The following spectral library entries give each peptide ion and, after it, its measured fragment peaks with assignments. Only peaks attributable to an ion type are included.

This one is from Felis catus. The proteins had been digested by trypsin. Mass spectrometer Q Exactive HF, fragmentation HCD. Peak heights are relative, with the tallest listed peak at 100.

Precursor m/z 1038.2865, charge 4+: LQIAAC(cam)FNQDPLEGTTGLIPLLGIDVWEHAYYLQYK
	mass=286.14;height=15 <int GID>
	mass=303.11;height=18 <int AAC(cam)>
	mass=310.18;height=64 <y2>
	mass=313.19;height=30 <int QIA>
	mass=324.23;height=43 <int LIP>
	mass=340.19;height=62 <int PLE>
	mass=355.24;height=71 <b3>
	mass=358.14;height=21 <int NQD>
	mass=381.25;height=69 <int GLIP>
	mass=384.23;height=43 <int QIAA>
	mass=397.21;height=28 <int PLEG>
	mass=399.22;height=14 <int LGID>
	mass=420.23;height=28 <y3-H2O>
	mass=421.21;height=27 <y3-NH3>
	mass=426.27;height=36 <b4>
	mass=438.23;height=28 <y3>
	mass=455.21;height=17 <int DPLE>
	mass=494.33;height=33 <int PLLGI>
	mass=497.31;height=46 <b5>
	mass=505.20;height=15 <int FNQD>
	mass=551.32;height=36 <y4>
	mass=609.36;height=42 <int PLLGID>
	mass=657.34;height=21 <b6>
	mass=714.39;height=35 <y5>
	mass=804.42;height=19 <b7>
	mass=877.45;height=28 <y6>
	mass=892.95;height=25 <y14(2+)>
	mass=948.48;height=32 <y7>
	mass=949.48;height=32 <y15(2+)>
	mass=1046.52;height=20 <b9>
	mass=1054.55;height=100 <y17(2+)>
	mass=1085.54;height=45 <y8>
	mass=1161.54;height=49 <b10>
	mass=1214.58;height=27 <y9>
	mass=1400.66;height=48 <y10>
	mass=1499.73;height=27 <y11>
	mass=1557.75;height=15 <b14>
	mass=1614.76;height=40 <y12>
	mass=1784.88;height=46 <y14>
	mass=1897.92;height=16 <y15>
	mass=2108.06;height=66 <y17>
ID confidence: 99%

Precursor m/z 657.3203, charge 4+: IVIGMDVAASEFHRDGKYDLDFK
	mass=185.17;height=100 <a2>
	mass=189.07;height=9 <int GM>
	mass=213.16;height=48 <b2>
	mass=247.08;height=12 <int MD>
	mass=270.18;height=6 <int VIG>
	mass=286.14;height=6 <int DVA>
	mass=294.18;height=41 <y2>
	mass=304.10;height=27 <int GMD>
	mass=403.16;height=5 <int GMDV>
	mass=409.21;height=8 <y3>
	mass=417.18;height=11 <int IGMD>
	mass=504.28;height=25 <y4-H2O>
	mass=522.30;height=12 <y4>
	mass=637.32;height=4 <y5>
	mass=878.92;height=7 <y14(2+)>
	mass=914.42;height=19 <y15(2+)>
	mass=940.95;height=5 <y16-H2O(2+)>
	mass=941.44;height=6 <y16-NH3(2+)>
	mass=949.96;height=22 <y16(2+)>
	mass=985.50;height=13 <y8>
	mass=990.50;height=6 <y17-H2O(2+)>
	mass=999.49;height=7 <y17(2+)>
	mass=1057.00;height=10 <y18(2+)>
	mass=1100.53;height=6 <y9>
	mass=1151.04;height=8 <y20(2+)>
ID confidence: 90%

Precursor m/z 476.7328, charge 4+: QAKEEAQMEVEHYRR
	mass=136.08;height=6 <imm. Y>
	mass=175.12;height=77 <y1>
	mass=182.09;height=9 <b2-H2O>
	mass=183.08;height=8 <b2-NH3>
	mass=200.10;height=17 <b2>
	mass=233.09;height=7 <int ME-CO>
	mass=261.09;height=8 <int ME>
	mass=307.66;height=10 <y4-NH3(2+)>
	mass=316.17;height=62 <y4(2+)>
	mass=329.18;height=8 <int AKE>
	mass=371.69;height=6 <y5-H2O(2+)>
	mass=380.70;height=21 <y5(2+)>
	mass=421.22;height=7 <y6-H2O(2+)>
	mass=421.72;height=6 <y6-NH3(2+)>
	mass=430.23;height=73 <y6(2+)>
	mass=440.21;height=24 <y10(3+)>
	mass=485.74;height=35 <y7-H2O(2+)>
	mass=494.75;height=73 <y7(2+)>
	mass=560.27;height=100 <y8(2+)>
	mass=568.27;height=8 <b5-H2O>
	mass=569.26;height=25 <b5-NH3>
	mass=586.27;height=20 <int EHYR>
	mass=614.32;height=10 <y4-NH3>
	mass=615.30;height=8 <y9-H2O(2+)>
	mass=615.79;height=77 <y9-NH3(2+)>
	mass=624.30;height=21 <y9(2+)>
	mass=639.31;height=6 <b6-H2O>
	mass=657.32;height=7 <b6>
	mass=659.82;height=6 <y10(2+)>
	mass=743.36;height=10 <y5-NH3>
	mass=788.86;height=6 <y12(2+)>
	mass=789.36;height=7 <y12(2+) M+1>
ID confidence: 99%